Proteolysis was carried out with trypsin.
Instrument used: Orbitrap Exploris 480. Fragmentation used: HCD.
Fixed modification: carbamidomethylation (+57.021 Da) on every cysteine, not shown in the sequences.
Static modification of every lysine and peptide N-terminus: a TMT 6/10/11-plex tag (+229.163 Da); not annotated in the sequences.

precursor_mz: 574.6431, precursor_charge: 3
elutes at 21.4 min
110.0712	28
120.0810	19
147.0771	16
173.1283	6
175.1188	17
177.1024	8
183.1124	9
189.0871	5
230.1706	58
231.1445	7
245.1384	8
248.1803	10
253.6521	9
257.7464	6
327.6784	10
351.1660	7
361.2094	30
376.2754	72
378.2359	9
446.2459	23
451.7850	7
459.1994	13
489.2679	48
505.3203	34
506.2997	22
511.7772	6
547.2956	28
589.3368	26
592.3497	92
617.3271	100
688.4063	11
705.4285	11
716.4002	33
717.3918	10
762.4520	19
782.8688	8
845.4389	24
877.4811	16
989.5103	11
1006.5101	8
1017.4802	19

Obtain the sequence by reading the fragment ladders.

Precursor m/z = 574.6431, charge = 3+, neutral mass = 1720.907 Da.

y series, C-terminal residue first, counted from water plus a proton (19.018):
y1 376.2754: +357.2576 = K(+229.16)
y2 505.3203: +129.0449 = E
y3 592.3497: +87.0294 = S
y4 705.4285: +113.0788 = L/I
y5 762.4520: +57.0235 = G
y6 877.4811: +115.0291 = perhaps D
y7 1006.5101: +129.0290 = E
Delta (MH+ - last y): 715.40 = a gap that this step does not resolve

Here is the b series, read from the N-terminus and starting from a proton (1.007):
b1 361.2094: +360.2021 = M with the terminal +229.16
b2 489.2679: +128.0585 = Q
b3 617.3271: +128.0592 = Q
b4 716.4002: +99.0731 = V
b5 845.4389: +129.0387 = E
b7 1017.4802: +172.0413 = a gap, perhaps D + G

Combined: MQQVE[115.0291]GLSEK. These steps give only the mass of each gap. Leu and Ile weigh the same, so both are written L.

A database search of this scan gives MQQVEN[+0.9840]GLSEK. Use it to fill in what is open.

The gap of 115.0291 is N[+0.9840], calculated 115.027.
Total: 1720.907 Da calculated, 1720.907 Da from the precursor.

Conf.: 0.99
Assignments:
230.1706	cleaved tag
361.2094	b1
376.2754	y1
489.2679	b2
505.3203	y2
589.3368	a3
592.3497	y3
617.3271	b3
688.4063	y4-NH3
705.4285	y4
716.4002	b4
762.4520	y5
845.4389	b5
877.4811	y6
989.5103	y7-NH3
1006.5101	y7
1017.4802	b7